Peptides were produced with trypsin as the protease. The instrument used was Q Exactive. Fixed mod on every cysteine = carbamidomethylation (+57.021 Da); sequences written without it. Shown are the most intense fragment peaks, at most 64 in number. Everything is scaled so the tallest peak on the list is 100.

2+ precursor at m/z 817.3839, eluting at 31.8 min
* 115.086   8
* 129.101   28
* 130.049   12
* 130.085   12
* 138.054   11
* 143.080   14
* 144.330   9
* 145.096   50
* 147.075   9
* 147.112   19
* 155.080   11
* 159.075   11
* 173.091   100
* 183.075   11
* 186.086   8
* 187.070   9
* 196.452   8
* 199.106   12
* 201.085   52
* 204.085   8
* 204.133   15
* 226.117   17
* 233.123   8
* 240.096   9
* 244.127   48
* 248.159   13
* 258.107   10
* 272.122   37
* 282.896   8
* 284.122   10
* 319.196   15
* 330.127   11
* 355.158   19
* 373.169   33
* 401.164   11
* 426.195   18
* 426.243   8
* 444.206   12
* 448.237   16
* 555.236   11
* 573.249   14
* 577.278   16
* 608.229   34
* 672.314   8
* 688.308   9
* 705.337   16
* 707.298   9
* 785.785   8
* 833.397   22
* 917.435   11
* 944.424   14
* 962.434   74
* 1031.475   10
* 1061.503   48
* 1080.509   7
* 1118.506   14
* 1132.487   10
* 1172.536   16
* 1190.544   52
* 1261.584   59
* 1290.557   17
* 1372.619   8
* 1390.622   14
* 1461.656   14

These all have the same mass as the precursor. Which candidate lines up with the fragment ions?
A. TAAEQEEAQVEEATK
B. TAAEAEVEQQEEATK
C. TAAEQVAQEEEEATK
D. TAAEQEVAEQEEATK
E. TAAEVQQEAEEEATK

B, namely TAAEAEVEQQEEATK. Ion types: b and y; matched: 11 for A, 19 for B, 11 for C, 12 for D and 11 for E.

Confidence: secure
Ion assignments: y1 (147.112); y2 (248.159); y3 (319.196); y4 (448.237); y5 (577.278); y6 (705.337); y7 (833.397); y8 (962.434); y9 (1061.503); y10 (1190.544); y11 (1261.584); y12 (1390.622); y13 (1461.656); b2 (173.091); b3 (244.127); b4 (373.169); b5 (444.206); b6 (573.249); b7 (672.314); y1-H2O (129.101); y1-NH3 (130.085); y6-NH3 (688.308); y8-H2O (944.424); y10-H2O (1172.536); y12-H2O (1372.619); b2-H2O (155.080); b3-H2O (226.117); b4-H2O (355.158); b5-H2O (426.195); b6-H2O (555.236); a2 (145.096); int. AA-CO (115.086); int. AA (143.080); int. AE-H2O (183.075); int. AE (201.085); int. EQ-H2O (240.096); int. EQ (258.107); int. AAE (272.122); int. EAE (330.127); int. AEAE (401.164)